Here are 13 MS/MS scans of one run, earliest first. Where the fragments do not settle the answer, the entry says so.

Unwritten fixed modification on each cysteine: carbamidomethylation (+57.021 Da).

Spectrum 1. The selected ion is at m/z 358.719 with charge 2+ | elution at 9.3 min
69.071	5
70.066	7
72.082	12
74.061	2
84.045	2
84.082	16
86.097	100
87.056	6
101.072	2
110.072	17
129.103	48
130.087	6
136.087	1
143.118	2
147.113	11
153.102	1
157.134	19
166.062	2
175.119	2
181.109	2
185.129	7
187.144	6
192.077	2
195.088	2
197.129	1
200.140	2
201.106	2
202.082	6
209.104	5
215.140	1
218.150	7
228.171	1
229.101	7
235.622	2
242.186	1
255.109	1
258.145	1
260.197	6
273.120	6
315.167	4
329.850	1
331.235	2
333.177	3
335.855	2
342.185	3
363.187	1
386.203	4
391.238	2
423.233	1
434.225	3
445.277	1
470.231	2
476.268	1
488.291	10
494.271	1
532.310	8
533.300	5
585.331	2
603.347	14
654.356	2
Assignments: y1 (147.113), y2 (218.150), y3 (331.235), y4 (445.277), y5 (532.310), y6 (603.347), b2 (185.129), b4 (386.203), y1-H2O (129.103), y1-NH3 (130.087), y2-H2O (200.140), y5-NH3++ (258.145), y6-H2O (585.331), a2 (157.134), int SN (202.082), int ASN-H2O (255.109), int ASN (273.120), int SNI (315.167), immonium K-NH3 (84.082), immonium L/I (86.097), immonium N (87.056)
Peptide call: IASNIAK
Conf.: 95%

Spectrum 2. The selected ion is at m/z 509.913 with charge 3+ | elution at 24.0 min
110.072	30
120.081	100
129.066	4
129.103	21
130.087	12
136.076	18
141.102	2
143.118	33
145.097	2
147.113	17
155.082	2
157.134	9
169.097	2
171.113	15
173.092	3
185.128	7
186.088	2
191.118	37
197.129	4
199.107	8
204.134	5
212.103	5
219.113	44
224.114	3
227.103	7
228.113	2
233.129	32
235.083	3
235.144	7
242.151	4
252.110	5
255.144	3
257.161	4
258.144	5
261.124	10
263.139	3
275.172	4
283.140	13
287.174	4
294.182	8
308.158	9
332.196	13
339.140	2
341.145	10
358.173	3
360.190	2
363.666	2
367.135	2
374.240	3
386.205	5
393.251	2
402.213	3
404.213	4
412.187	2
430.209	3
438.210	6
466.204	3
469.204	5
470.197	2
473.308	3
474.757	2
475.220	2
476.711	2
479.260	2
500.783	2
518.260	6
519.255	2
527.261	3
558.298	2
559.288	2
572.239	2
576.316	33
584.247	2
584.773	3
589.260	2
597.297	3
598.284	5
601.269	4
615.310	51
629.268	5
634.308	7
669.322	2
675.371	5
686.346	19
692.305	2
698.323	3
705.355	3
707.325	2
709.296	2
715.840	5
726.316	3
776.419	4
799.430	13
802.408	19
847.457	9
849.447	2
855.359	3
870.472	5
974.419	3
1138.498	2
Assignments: y1 (147.113), y2 (294.182), y4 (479.260), y5 (576.316), y6 (705.355), y7 (802.408), y9++ (527.261), y10++ (584.773), y11++ (634.308), y12++ (715.840), b2 (261.124), b3 (360.190), b4 (475.220), b5 (589.260), b6 (726.316), b6++ (363.666), b7++ (412.187), b8++ (476.711), y1-H2O (129.103), y1-NH3 (130.087), y5-NH3 (559.288), y9-H2O++ (518.260), y12-NH3++ (707.325), b5-NH3 (572.239), b6-NH3 (709.296), a2 (233.129), a3 (332.196), a6 (698.323), int PG (155.082), int GQ (186.088), int PE-CO (199.107), int NH-CO (224.114), int PE (227.103), int YV-CO (235.144), int NH (252.110), int YV (263.139), int PGQ (283.140), int DNH (367.135), int PGQF (430.209), int VDNH (466.204), immonium H (110.072), immonium F (120.081), immonium Y (136.076)
Peptide call: PYVDNHPEPGQFK
Conf.: 90%
Likely interfering peptide: GIATSDVGIGK (2+, m/z 509.28): b2 (171.113), y2 (204.134), b3 (242.151), y4 (374.240), y5 (473.308), y7 (675.371), y8 (776.419), y9 (847.457)

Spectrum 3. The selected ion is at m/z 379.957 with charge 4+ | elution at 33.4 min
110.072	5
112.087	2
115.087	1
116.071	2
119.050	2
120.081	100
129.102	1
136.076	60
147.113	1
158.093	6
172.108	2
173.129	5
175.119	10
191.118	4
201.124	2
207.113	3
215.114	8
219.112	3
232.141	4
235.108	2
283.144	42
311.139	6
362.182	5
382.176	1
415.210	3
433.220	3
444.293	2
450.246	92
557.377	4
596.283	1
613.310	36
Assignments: -
Peptide call: not identified

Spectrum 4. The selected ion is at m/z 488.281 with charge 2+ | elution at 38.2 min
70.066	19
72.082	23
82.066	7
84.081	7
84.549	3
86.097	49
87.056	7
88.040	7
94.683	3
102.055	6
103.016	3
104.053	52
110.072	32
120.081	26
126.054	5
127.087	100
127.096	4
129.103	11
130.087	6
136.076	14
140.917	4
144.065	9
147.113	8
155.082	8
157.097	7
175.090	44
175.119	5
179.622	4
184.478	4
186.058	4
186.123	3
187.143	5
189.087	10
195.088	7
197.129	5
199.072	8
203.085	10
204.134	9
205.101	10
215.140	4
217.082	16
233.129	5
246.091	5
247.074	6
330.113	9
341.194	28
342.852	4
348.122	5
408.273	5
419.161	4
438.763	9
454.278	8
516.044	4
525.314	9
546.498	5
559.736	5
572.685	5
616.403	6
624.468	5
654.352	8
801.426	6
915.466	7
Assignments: -
Peptide call: unknown

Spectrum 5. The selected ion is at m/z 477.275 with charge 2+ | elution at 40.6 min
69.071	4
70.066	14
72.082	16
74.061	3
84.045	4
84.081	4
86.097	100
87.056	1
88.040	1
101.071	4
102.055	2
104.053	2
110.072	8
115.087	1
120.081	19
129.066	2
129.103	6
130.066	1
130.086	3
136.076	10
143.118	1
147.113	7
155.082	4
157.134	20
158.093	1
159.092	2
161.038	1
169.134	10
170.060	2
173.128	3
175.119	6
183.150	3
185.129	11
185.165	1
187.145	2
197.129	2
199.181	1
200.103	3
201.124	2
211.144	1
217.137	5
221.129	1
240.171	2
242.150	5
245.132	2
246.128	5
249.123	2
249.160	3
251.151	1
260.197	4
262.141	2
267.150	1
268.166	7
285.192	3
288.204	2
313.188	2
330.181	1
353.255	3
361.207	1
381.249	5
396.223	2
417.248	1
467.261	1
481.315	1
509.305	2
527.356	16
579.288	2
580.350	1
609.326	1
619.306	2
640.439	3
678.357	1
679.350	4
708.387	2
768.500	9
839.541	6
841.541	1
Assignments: -
Peptide call: unassigned
Several fragments fit a peptide of similar m/z: IAGALPGIIK (2+, m/z 476.81): y1 (147.113), b2 (185.129), b3 (242.150), y2 (260.197), b4 (313.188), y5 (527.356), y6 (640.439), y8 (768.500), y9 (839.541)

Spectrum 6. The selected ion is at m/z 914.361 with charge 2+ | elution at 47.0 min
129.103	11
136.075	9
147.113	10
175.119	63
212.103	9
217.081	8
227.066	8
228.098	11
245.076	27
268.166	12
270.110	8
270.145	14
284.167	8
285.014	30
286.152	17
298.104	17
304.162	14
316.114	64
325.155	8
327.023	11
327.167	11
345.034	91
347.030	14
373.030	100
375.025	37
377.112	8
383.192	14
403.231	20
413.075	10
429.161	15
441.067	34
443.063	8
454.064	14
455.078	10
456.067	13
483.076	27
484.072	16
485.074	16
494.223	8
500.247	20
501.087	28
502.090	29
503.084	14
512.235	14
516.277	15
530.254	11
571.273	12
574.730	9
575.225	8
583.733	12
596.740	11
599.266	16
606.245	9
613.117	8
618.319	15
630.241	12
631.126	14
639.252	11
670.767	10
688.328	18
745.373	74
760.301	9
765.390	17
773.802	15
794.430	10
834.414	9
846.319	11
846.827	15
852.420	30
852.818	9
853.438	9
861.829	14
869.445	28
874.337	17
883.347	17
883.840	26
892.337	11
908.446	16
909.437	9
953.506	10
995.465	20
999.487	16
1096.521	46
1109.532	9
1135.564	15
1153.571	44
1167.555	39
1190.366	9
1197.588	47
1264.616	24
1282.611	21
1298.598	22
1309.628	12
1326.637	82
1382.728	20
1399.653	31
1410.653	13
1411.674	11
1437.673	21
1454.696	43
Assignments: -
Peptide call: no confident match

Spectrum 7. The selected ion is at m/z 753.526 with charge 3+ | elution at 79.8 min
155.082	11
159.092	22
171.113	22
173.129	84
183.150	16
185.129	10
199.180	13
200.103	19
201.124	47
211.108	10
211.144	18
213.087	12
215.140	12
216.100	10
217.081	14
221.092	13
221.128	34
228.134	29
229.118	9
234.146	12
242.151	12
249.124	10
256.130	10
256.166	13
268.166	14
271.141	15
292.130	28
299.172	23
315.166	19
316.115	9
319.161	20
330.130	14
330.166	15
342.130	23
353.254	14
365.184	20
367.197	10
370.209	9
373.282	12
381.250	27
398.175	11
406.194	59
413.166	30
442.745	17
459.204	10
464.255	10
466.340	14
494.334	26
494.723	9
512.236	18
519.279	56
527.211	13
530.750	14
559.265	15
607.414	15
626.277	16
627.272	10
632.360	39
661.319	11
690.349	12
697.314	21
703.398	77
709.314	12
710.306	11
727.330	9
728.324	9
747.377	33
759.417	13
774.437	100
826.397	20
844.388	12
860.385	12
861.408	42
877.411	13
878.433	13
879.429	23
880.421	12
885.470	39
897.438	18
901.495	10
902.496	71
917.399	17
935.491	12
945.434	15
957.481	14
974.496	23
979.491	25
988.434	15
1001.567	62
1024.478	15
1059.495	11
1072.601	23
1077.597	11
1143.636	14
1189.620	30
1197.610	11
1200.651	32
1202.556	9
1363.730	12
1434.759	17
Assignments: -
Peptide call: unknown

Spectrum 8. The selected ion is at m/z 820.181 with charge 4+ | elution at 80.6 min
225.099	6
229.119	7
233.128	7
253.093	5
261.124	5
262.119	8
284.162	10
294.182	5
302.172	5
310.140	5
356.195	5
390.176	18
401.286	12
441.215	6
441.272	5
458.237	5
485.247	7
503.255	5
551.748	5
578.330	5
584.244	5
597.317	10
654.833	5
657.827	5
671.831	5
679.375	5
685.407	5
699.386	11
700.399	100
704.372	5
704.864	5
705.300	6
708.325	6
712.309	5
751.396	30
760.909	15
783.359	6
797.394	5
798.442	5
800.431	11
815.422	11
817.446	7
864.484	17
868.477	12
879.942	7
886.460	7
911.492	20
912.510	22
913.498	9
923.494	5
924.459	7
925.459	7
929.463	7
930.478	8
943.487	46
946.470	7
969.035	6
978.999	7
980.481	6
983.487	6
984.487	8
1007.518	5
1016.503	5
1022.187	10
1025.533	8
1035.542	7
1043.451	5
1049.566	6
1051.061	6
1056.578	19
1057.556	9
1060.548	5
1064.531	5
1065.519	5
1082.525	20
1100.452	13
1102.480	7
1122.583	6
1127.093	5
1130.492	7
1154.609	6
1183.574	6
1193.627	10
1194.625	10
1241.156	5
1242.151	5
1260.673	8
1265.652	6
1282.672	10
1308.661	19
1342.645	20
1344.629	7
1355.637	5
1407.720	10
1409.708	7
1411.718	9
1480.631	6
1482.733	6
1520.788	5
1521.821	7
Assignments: -
Peptide call: no reliable match
Several fragments fit a peptide of similar m/z: VLLDSMHGATGPYISTILVDHLGADPSDLLR (4+, m/z 819.93): y3 (401.286), b4 (441.272), y6 (700.399), y7 (815.422), y8 (886.460), b9 (924.459), y9 (943.487), b11 (1082.525), y11 (1193.627), y12 (1308.661), b13 (1342.645), y13 (1407.720)

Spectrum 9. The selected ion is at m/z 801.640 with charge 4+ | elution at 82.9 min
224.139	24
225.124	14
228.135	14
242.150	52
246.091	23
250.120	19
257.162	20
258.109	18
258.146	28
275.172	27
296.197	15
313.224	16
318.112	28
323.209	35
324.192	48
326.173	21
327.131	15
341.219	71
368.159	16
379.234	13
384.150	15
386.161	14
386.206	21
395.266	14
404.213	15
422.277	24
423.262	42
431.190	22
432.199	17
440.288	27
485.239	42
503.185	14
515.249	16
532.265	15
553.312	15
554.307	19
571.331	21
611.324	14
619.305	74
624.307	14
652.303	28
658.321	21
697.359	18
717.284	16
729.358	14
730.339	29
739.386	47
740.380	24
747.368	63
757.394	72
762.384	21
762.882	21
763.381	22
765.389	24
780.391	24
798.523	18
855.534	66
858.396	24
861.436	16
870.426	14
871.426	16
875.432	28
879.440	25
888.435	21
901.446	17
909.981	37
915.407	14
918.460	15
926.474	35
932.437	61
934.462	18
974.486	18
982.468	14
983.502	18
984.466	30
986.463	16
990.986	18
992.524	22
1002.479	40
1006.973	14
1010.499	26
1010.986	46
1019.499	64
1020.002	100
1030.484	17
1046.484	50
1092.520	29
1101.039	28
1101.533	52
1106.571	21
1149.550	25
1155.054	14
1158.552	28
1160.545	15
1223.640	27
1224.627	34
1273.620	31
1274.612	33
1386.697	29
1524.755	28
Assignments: -
Peptide call: unidentified

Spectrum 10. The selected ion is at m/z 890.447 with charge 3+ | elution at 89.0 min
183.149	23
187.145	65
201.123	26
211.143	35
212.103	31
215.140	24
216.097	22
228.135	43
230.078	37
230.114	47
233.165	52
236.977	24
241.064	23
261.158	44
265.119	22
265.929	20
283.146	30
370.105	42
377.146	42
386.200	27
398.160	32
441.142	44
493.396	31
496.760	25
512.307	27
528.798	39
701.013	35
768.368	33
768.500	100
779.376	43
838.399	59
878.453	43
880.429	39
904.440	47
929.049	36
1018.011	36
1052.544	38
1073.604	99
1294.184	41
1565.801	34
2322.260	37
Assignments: -
Peptide call: no confident match

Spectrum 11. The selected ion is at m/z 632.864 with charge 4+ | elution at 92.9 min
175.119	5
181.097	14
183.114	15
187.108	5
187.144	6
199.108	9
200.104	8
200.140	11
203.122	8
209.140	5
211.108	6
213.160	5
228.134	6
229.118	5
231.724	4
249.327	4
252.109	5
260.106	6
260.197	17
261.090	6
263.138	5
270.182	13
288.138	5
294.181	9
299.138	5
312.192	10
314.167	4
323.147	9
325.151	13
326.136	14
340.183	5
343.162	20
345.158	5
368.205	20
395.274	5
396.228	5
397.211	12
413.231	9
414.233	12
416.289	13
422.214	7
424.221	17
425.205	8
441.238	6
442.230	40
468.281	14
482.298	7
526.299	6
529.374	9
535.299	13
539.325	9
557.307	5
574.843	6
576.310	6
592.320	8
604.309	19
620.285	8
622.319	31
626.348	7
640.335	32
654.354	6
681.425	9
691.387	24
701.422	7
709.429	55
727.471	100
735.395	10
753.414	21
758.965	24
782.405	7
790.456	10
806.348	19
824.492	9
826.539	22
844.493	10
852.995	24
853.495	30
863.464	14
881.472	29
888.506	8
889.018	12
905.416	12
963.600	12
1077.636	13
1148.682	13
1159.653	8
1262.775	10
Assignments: -
Peptide call: unknown

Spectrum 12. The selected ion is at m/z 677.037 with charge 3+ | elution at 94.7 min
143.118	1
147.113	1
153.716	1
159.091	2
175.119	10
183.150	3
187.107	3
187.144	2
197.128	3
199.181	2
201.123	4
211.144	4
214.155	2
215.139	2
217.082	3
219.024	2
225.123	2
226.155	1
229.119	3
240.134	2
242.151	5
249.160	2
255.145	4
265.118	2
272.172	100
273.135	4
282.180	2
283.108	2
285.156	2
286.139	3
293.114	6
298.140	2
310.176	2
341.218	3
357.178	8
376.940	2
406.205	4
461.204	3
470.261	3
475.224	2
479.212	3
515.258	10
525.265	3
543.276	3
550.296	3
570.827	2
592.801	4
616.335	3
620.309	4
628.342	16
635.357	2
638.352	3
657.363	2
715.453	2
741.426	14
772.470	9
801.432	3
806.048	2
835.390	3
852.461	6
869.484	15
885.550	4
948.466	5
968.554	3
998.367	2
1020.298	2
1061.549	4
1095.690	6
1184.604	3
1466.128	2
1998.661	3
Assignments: -
Peptide call: no confident match

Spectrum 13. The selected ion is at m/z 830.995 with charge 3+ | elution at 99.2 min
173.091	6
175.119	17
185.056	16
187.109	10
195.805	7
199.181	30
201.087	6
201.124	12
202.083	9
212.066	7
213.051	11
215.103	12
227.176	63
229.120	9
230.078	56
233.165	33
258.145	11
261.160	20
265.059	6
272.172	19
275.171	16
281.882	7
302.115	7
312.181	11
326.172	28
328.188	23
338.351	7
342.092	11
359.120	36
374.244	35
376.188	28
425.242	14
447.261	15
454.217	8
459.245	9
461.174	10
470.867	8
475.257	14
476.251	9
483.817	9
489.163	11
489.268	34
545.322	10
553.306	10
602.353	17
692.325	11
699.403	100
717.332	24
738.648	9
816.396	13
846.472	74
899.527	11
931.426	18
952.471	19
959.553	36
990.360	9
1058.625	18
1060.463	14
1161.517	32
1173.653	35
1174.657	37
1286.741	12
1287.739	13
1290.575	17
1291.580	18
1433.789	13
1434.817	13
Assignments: -
Peptide call: no peptide assigned
Several fragments fit a peptide of similar m/z: DNEFMTADNYETEDVEEFHR (3+, m/z 831.01): y1 (175.119), b2 (230.078), b3 (359.120), y3 (459.245), y5 (717.332), y6 (816.396), y7 (931.426), y8 (1060.463), y9 (1161.517)

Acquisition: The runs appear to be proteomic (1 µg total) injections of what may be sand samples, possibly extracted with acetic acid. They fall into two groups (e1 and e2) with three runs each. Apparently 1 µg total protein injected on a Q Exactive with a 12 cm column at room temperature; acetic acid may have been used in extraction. Peptides were generated by digestion with trypsin. Fragmentation was carried out by HCD.